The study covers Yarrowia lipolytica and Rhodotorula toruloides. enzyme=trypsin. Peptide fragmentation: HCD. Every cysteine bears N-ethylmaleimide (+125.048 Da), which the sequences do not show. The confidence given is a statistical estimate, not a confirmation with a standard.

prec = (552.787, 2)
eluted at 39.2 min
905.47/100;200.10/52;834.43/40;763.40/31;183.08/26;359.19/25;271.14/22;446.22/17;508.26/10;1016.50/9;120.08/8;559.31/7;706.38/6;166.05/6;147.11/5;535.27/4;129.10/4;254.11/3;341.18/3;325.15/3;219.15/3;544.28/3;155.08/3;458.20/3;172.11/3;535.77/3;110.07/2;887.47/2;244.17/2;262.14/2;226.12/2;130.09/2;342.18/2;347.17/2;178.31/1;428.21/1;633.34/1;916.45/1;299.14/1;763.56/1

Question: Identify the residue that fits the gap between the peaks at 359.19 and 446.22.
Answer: The match is serine (S): gap 87.03, residue mass 87.03.

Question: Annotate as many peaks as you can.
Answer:
147.11: y1 +K
262.14: y2 +D
359.19: y3 +P
446.22: y4 +S
559.31: y5 +L
706.38: y6 +F
763.40: y7 +G
834.43: y8 +A
905.47: y9 +A
200.10: b2 +AQ
271.14: b3 +A
342.18: b4 +A
129.10: y1-18
130.09: y1-17
341.18: y3-18
428.21: y4-18
887.47: y9-18
1016.50: y10-17
508.26: y10-18^2
183.08: b2-17
254.11: b3-17
325.15: b4-17
172.11: a2
544.28: prec-17^2
347.17: int AAGF
120.08: F immonium

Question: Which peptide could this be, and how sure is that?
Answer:
1. AQAAGFLSPDK: 0.99